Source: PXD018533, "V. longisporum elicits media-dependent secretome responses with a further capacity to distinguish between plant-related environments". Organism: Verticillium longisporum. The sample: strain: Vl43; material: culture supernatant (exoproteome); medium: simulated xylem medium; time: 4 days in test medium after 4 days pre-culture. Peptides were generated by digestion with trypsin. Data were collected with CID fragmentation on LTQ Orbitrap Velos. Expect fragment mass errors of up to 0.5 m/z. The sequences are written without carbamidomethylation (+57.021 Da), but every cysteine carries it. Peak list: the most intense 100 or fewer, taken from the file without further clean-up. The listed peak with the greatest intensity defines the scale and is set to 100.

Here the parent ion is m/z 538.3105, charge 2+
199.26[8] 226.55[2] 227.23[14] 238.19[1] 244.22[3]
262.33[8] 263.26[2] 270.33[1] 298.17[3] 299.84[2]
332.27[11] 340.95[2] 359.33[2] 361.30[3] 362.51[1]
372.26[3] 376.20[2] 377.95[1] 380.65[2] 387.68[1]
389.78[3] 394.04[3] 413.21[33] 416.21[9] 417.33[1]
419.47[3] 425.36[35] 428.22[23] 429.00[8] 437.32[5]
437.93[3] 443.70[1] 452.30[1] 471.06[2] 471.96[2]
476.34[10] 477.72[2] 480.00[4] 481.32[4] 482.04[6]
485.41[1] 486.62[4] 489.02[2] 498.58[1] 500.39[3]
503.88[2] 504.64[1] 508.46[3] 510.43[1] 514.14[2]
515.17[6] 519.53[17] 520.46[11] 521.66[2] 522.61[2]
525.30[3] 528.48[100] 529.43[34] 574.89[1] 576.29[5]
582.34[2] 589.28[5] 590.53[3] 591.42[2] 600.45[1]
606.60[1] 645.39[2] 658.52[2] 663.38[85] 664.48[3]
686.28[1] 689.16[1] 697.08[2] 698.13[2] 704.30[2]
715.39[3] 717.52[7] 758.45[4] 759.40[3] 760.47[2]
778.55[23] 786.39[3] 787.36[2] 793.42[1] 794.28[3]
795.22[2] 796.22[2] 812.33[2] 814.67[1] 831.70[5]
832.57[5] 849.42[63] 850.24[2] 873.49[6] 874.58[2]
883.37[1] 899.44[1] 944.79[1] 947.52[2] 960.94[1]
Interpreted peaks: 244.22 is y2, 372.26 is y3, 519.53 is y4, 576.29 is y5, 663.38 is y6, 332.27 is y6++, 778.55 is y7, 849.42 is y8, 425.36 is y8++, 227.23 is b2, 298.17 is b3, 413.21 is b4, 500.39 is b5, 704.30 is b7, 645.39 is y6-H2O, 416.21 is y8-H2O++, 199.26 is a2, 664.48 is y6 isotope, 850.24 is y8 isotope
Putative peptide: ILAN[Deamidated]SGFKPK (confident)
Modifications: deamidation on N4
Error: -0.8 ppm
Bonds covered: 7 of 9
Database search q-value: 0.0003
Residues the ladder does not order: P9-K10